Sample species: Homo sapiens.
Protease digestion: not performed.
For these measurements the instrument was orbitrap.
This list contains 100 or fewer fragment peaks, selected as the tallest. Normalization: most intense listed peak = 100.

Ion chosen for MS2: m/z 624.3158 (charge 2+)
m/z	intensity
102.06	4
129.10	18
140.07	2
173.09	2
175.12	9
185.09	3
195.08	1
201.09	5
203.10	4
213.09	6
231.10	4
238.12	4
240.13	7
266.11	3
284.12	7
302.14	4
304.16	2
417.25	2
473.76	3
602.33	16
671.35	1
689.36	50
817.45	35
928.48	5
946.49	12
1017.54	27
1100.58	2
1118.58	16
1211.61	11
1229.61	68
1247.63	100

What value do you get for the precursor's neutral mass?
In daltons, 1246.617, from (m/z − 1.00728) × 2.

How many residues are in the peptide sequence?
11 residues in total.

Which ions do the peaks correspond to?
y(1) +R	175.12
y(2) +E	304.16
y(3) +I	417.25
y(5) +GQ	602.33
y(6) +S	689.36
y(7) +K	817.45
y(8) +E	946.49
y(8)^2+	473.76
y(9) +A	1017.54
y(10) +T	1118.58
b(2) +ET	231.10
b(3) +A	302.14
y(6)-18	671.35
y(8)-18	928.48
y(10)-18	1100.58
b(2)-18	213.09
b(3)-18	284.12
a(1)	102.06
a(2)	203.10
parent	1247.63
internal-TA	173.09
internal-AE	201.09

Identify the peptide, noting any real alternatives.
ETAEKSGQIER
Confidence: 99%
Next best: none found